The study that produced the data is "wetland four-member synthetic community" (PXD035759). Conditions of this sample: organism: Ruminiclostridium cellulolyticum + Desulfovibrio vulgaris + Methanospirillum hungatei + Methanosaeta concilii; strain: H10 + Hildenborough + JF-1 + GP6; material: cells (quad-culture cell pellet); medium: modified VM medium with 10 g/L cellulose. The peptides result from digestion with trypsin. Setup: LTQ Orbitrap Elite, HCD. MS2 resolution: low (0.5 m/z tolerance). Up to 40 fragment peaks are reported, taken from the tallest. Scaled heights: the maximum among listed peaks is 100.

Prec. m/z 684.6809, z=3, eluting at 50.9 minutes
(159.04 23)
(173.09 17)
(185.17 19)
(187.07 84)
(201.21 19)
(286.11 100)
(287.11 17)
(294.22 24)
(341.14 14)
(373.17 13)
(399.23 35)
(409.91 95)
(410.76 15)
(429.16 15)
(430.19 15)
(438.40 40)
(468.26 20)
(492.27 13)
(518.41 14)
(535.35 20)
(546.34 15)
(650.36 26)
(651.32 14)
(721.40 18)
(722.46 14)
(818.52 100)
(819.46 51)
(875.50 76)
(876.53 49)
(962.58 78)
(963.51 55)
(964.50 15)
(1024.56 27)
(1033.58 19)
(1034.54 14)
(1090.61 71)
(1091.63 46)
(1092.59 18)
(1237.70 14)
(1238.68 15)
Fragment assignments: 159.04 (a2), 187.07 (b2), 286.11 (b3), 294.22 (y2), 399.23 (b4), 409.91 (y7(2+)), 438.40 (y8(2+)), 468.26 (b5-H2O), 518.41 (y4-NH3), 535.35 (y4), 650.36 (y5), 651.32 (y5+i), 721.40 (y6), 818.52 (y7), 819.46 (y7+i), 875.50 (y8), 876.53 (y8+i), 962.58 (y9 or b9), 1033.58 (y10), 1034.54 (y10+i), 1090.61 (y11 or b11), 1237.70 (y12)
Proposed sequence: GEVISIDTFGASGPADQLFK, very high, 99%
Modifications: none
Monoisotopic mass: 2051.0211 Da
Precursor mass error: -0.1 ppm
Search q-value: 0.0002
Protein: Transketolase (Ccel_3415, B8I1R8)
Order not fixed by the main ion series: G1-E2, S5-T8, F9-G10, A11-S12, Q17-L18, F19-K20